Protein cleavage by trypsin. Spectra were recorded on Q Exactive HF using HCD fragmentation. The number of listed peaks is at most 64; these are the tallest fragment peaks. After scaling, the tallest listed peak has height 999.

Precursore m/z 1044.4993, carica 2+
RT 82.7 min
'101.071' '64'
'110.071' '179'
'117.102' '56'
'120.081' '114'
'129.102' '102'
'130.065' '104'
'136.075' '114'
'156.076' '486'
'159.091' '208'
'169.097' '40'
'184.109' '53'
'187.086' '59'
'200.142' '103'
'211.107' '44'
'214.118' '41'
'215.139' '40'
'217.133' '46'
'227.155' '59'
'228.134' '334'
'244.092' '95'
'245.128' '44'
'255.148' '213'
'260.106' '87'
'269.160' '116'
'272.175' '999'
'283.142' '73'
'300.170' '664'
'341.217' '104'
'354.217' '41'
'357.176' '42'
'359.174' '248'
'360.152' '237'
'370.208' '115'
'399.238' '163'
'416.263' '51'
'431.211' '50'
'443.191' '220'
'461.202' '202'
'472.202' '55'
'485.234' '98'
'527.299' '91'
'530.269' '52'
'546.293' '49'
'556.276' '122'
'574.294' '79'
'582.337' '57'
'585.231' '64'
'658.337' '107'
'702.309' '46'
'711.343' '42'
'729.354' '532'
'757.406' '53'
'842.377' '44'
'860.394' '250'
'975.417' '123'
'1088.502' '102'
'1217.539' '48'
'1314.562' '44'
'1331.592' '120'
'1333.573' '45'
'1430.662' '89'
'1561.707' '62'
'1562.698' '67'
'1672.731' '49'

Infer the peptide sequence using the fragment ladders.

From precursor m/z 1044.4993 and charge 2+, the neutral mass comes to 2086.984 Da.

The y series goes from the C-terminus, and its starting value is water plus a proton (19.018):
y1 156.076: +137.058 = H
y2 269.160: +113.084 = L/I
y3 370.208: +101.048 = T
y4 485.234: +115.026 = D
y6 729.354: +244.120 = a gap, perhaps F + P, or L/I + M
y7 860.394: +131.040 = M
y8 975.417: +115.023 = D
y9 1088.502: +113.085 = L/I
y10 1217.539: +129.037 = E
y11 1331.592: +114.053 = N
y12 1430.662: +99.070 = V
y13 1561.707: +131.045 = M
From the final y ion to the full peptide (MH+): 526.28 = a gap that this step does not resolve

b ladder, read from the N-terminal end, beginning with a proton (1.007):
b2 300.170: +299.163 = a gap, perhaps L/I + W
b3 399.238: +99.068 = V
b4 527.299: +128.061 = Q
b5 658.337: +131.038 = M
b6 757.406: +99.069 = V

From these steps alone: <299.163>VQMVNELDM<244.120>DTLH. L is written for L/I.

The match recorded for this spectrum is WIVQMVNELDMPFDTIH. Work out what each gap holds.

WI accounts for the 299.163 gap (calc. 299.163).
PF accounts for the 244.120 gap (calc. 244.121).
Calculated mass 2086.986 Da; observed 2086.984 Da.

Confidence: 99%
Assigned peaks:
  156.076 y1
  269.160 y2
  370.208 y3
  485.234 y4
  729.354 y6
  860.394 y7
  975.417 y8
  1088.502 y9
  1217.539 y10
  1331.592 y11
  1430.662 y12
  1561.707 y13
  300.170 b2
  399.238 b3
  527.299 b4
  658.337 b5
  757.406 b6
  711.343 y6-H2O
  842.377 y7-H2O
  1314.562 y11-NH3
  1672.731 y14-NH3
  272.175 a2
  214.118 int. VN
  215.139 int. TI
  217.133 int. PF-CO
  228.134 int. VQ
  244.092 int. NE
  245.128 int. PF
  260.106 int. QM
  341.217 int. IVQ
  357.176 int. NEL
  359.174 int. VQM
  360.152 int. PFD
  461.202 int. PFDT
  472.202 int. NELD
  101.071 Imm-Q
  110.071 Imm-H
  120.081 Imm-F
  159.091 Imm-W
  1562.698 y13 isotope